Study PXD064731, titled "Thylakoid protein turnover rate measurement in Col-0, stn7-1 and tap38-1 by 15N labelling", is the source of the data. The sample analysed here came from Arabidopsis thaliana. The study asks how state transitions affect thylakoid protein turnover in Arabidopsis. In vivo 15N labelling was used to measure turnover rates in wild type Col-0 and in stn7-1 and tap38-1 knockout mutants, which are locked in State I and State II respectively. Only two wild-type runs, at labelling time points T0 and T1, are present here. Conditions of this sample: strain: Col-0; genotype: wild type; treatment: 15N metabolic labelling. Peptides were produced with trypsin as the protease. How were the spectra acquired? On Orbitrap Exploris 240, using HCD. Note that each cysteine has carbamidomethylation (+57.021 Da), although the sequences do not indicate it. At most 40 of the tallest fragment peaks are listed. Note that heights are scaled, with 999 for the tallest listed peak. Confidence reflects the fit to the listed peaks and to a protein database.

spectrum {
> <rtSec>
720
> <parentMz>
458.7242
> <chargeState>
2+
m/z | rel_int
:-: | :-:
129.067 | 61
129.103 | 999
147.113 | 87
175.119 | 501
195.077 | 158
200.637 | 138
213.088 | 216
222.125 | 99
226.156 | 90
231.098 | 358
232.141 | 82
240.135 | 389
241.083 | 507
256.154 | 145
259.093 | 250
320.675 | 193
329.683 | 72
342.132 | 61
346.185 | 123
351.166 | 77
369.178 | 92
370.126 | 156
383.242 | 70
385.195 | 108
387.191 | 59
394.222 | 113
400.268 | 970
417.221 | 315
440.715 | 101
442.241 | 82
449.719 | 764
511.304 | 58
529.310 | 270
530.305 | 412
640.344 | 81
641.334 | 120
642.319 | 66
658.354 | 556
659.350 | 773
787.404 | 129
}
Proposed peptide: EEEEPKR
Chance of being right: 65%
Also possible: EEEPEKR (10%); something unlisted (25%)
Two adjacent residues could be the other way round.
Ion assignments, taking the likeliest candidate: y1 = 175.119, y3 = 400.268, y4 = 529.310, y5 = 658.354, y5++ = 329.683, y6 = 787.404, b2 = 259.093, y3-NH3 = 383.242, y4-H2O = 511.304, y4-H2O++ = 256.154, y5-H2O = 640.344, y5-H2O++ = 320.675, y6-H2O++ = 385.195, b2-H2O = 241.083, b3-H2O = 370.126, a2 = 231.098, precursor-H2O++ = 449.719, internal PK = 226.156